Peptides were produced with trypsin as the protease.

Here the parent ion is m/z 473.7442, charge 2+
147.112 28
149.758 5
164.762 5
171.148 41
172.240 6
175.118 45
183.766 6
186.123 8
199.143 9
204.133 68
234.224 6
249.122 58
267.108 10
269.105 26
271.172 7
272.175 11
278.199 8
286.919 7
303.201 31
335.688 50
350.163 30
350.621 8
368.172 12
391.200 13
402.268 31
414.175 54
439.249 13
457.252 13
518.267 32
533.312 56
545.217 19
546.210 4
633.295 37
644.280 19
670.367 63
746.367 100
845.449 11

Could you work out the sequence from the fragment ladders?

A neutral mass of 945.474 Da follows from the precursor at m/z 473.7442 with charge 2+.

Here is the y series, read from the C-terminus and starting from water plus a proton (19.018):
y1 147.112: +128.094 = K
y2 204.133: +57.021 = G
y3 303.201: +99.068 = V
y4 402.268: +99.067 = V
y5 533.312: +131.044 = M
y6 670.367: +137.055 = H
Step from the final y ion to the whole peptide (MH+): 276.11 = perhaps E + F (order unknown)

The b series is read from the N-terminus and starts from a proton (1.007):
b? 414.175: +413.168 = an open gap
b? 545.217: +131.042 = M
b? 644.280: +99.063 = V
What remains between the final b ion and the whole peptide (MH+, less water)? 284.19 = perhaps K + R (order unknown)

Result: [gap 276.11]HMVVGK, incomplete where a mass is shown.

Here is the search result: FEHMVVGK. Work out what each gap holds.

276.11: FE, 276.111 by calculation
Total: 945.474 Da calculated, 945.474 Da from the precursor.

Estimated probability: 0.99
What each peak is:
* 147.112 = y1
* 171.148 = internal-VV-28
* 186.123 = y2-18
* 199.143 = internal-VV
* 204.133 = y2
* 249.122 = a2
* 267.108 = internal-EH
* 269.105 = internal-HM
* 303.201 = y3
* 335.688 = y6^2
* 368.172 = internal-HMV
* 391.200 = y7-18^2
* 402.268 = y4
* 414.175 = b3
* 533.312 = y5
* 545.217 = b4
* 644.280 = b5
* 670.367 = y6